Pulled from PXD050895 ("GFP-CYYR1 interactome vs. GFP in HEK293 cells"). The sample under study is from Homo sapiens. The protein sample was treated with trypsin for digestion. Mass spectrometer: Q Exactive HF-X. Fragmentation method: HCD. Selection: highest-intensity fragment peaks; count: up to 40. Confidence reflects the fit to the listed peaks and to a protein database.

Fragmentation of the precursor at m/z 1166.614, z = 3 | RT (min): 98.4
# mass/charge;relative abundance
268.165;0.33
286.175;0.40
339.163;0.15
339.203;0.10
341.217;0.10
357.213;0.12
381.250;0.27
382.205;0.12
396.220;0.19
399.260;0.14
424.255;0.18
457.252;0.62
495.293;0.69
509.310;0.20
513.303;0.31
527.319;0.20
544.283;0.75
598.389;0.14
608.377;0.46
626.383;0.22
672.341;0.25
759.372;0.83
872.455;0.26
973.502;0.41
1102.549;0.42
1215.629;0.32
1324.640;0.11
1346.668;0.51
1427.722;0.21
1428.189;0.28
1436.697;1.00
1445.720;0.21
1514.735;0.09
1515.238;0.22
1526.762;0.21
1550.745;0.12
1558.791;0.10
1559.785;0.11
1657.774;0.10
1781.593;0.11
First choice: AITIAGVP[+15.9949]QSVT[-18.0106]ECVKQICLVMLETLSQSPQGR
Reliability: very low, 15%
Could also be: AITIAGVPQSVT[-18.0106]ECVKQICLVM[+15.9949]LETLSQSPQGR, very low, 10%; AITIAGVPQSVTE[-18.0106]CVKQICLVM[+15.9949]LETLSQSPQGR, very low, 5%; AITIAGVPQS[-18.0106]VTECVKQICLVM[+15.9949]LETLSQSPQGR, very low, 5%
Too few site-determining ions to place the modification firmly.
Precursor neutral mass: 3496.820 Da
Identified fragments for the first candidate: b_3-H2O = 268.165, b_3 = 286.175, int. IAGV = 341.217, b_4-H2O = 381.250, b_4 = 399.260, y_4 = 457.252, b_6-H2O = 509.310, b_6 = 527.319, y_5 = 544.283, a_7 = 598.389, b_7-H2O = 608.377, b_7 = 626.383, y_6 = 672.341, y_7 = 759.372, y_8 = 872.455, y_9 = 973.502, y_10 = 1102.549, y_11 = 1215.629, y_12 = 1346.668, y_13-H2O = 1427.722, y_26-NH3++ = 1428.189, y_13 = 1445.720